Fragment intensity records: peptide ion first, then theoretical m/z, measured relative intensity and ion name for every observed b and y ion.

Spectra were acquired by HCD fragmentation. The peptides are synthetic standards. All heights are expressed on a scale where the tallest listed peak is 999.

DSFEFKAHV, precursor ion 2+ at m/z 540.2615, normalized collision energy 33
(601.346 999) [y5]
(730.388 839) [y6]
(255.145 729) [y2]
(326.182 460) [y3]
(439.232 460) [y7++]
(454.277 360) [y4]
(203.066 350) [b2]
(877.457 330) [y7]
(482.748 230) [y8++]
(825.378 150) [b7]
(479.177 140) [b4]
(350.135 110) [b3]
(481.722 90) [b8++]
(118.086 80) [y1]
(301.176 50) [y5++]
(962.437 50) [b8]
(365.698 40) [y6++]
(626.246 40) [b5]

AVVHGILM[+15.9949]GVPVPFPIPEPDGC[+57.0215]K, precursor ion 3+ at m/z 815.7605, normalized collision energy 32
(802.340 999) [y7]
(993.555 539) [b10]
(1012.477 490) [y9]
(576.245 400) [y5]
(894.487 310) [b9]
(1256.598 280) [y11]
(577.346 160) [b6]
(690.430 160) [b7]
(1189.676 160) [b12]
(401.674 150) [y7++]
(447.747 130) [b9++]
(837.465 130) [b8]
(506.742 100) [y9++]
(364.165 90) [y3]
(464.262 90) [b5]
(628.803 80) [y11++]
(497.281 70) [b10++]
(407.240 60) [b4]
(419.236 60) [b8++]
(1452.719 60) [y13]
(545.807 50) [b11++]
(580.276 50) [y10++]
(915.424 50) [y8]
(1159.545 40) [y10]
(705.287 20) [y6]
(1090.608 20) [b11]
(1433.797 20) [b14]
(171.113 10) [b2]

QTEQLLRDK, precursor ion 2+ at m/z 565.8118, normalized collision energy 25
(901.510 999) [y7]
(147.113 989) [y1]
(531.325 909) [y4]
(492.759 899) [b8++]
(418.241 759) [y3]
(644.409 719) [y5]
(230.114 619) [b2]
(984.511 539) [b8]
(772.468 500) [y6]
(262.140 450) [y2]
(1002.558 440) [y8]
(501.783 340) [y8++]
(451.259 330) [y7++]
(359.156 230) [b3]
(600.299 220) [b5]
(487.215 180) [b4]
(869.484 160) [b7]
(713.383 120) [b6]

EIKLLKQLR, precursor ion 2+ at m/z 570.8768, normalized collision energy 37
(657.441 999) [y5]
(770.525 969) [y6]
(544.357 529) [y4]
(898.620 390) [y7]
(449.813 340) [y7++]
(175.119 200) [y1]
(416.262 190) [y3]
(484.313 100) [b4]
(288.203 70) [y2]
(385.766 60) [y6++]
(506.355 60) [y8++]
(243.134 30) [b2]
(597.397 30) [b5]
(371.229 20) [b3]
(329.224 10) [y5++]

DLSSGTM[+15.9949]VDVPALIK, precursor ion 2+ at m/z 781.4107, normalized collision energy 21
(667.355 999) [y13++]
(541.371 939) [y5]
(623.839 519) [y12++]
(755.466 430) [y7]
(1021.451 260) [b10]
(854.535 250) [y8]
(229.118 210) [b2]
(147.113 190) [y1]
(260.197 190) [y2]
(1159.639 190) [y11]
(1001.570 180) [y9]
(807.355 150) [b8]
(316.150 140) [b3]
(640.439 130) [y6]
(561.251 110) [b6]
(1102.618 110) [y10]
(1246.671 110) [y12]
(708.287 90) [b7]
(1302.625 90) [b13]
(373.281 70) [y3]
(460.204 60) [b5]
(551.812 60) [y10++]
(580.323 60) [y11++]
(922.382 60) [b9]
(1333.703 60) [y13]
(1415.709 60) [b14]
(403.182 40) [b4]
(723.897 30) [y14++]
(1189.541 30) [b12]
(444.318 20) [y4]
(501.289 20) [y9++]

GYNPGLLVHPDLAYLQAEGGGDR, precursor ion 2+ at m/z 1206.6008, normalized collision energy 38
(1461.697 999) [y14]
(1249.617 619) [y12]
(461.210 380) [y5]
(175.119 270) [y1]
(1598.756 250) [y15]
(1364.644 170) [y13]
(1065.496 160) [y10]
(602.293 140) [b6]
(1136.533 140) [y11]
(221.092 130) [b2]
(902.433 130) [y9]
(661.290 120) [y7]
(335.135 100) [b3]
(715.377 100) [b7]
(789.349 100) [y8]
(1697.824 90) [y16]
(590.253 70) [y6]
(489.209 60) [b5]
(951.505 60) [b9]
(1810.908 60) [y17]
(404.189 50) [y4]
(347.167 40) [y3]
(814.446 40) [b8]
(799.882 20) [y15++]

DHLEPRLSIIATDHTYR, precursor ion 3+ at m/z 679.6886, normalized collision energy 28
(892.986 999) [y15++]
(253.093 876) [b2]
(771.923 784) [y13++]
(576.289 384) [y4]
(836.444 369) [y14++]
(863.401 261) [y7]
(366.177 246) [b3]
(531.291 215) [b9++]
(792.363 200) [y6]
(495.220 169) [b4]
(587.833 154) [b10++]
(175.119 138) [y1]
(623.351 123) [b11++]
(474.749 108) [b8++]
(1061.574 108) [b9]
(691.316 92) [y5]
(731.388 92) [b13++]
(861.458 92) [b7]
(976.485 92) [y8]
(288.648 77) [y4++]
(396.685 77) [y6++]
(432.204 77) [y7++]
(488.746 77) [y8++]
(439.230 61) [y3]
(673.875 46) [b12++]
(948.490 46) [b8]
(338.182 31) [y2]
(1174.658 31) [b10]
(346.162 15) [y5++]
(1176.601 15) [y10]
(1461.770 15) [b13]